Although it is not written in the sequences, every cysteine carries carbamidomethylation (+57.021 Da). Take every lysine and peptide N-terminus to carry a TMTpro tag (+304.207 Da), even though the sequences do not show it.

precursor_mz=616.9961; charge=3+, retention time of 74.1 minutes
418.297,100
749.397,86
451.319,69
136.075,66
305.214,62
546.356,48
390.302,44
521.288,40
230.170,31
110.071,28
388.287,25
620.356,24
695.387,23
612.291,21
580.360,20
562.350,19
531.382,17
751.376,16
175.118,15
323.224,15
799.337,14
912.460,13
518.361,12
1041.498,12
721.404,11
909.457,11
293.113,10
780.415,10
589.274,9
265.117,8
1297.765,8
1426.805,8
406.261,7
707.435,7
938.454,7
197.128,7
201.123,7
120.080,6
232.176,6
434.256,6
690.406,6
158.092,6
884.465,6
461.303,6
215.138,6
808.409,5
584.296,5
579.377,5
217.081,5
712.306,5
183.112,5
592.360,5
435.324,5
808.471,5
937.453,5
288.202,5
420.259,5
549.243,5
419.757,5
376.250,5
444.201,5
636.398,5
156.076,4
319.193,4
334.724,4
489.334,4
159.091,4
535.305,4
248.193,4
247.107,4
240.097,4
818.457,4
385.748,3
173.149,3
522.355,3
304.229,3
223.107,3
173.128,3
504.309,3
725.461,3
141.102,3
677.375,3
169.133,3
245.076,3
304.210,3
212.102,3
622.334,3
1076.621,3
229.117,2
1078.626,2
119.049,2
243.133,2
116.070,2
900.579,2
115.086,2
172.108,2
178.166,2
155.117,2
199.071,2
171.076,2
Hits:
- TDVEYELDEK: secure, 99%
Modified residues: only the fixed ones
Chemical formula: C69[13C]14H131N13[15N]4O29
Precursor mass error: +0.8 ppm
Explained intensity: 40%
Cleavages seen: 9 of 9
Measured neutral mass: 1847.966 Da
Order not fixed by the main ion series: none
Peak annotations:
y1 451.319
y2 580.360
y3 695.387
y4 808.471
b1 406.261
b2 521.288
b3 620.356
b4 749.397
b5 912.460
b6 1041.498
y2-H2O 562.350
y3-H2O 677.375
a3 592.360
a4 721.404
a5 884.465
immonium Y 136.075
whole tag 305.214

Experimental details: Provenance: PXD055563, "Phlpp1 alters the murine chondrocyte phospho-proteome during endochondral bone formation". The biological source of the sample is Mus musculus. Sample conditions: material: chondrocytes; extract: total protein (unenriched); fraction: 11. Digestion: trypsin. Data acquired on Orbitrap Fusion Lumos.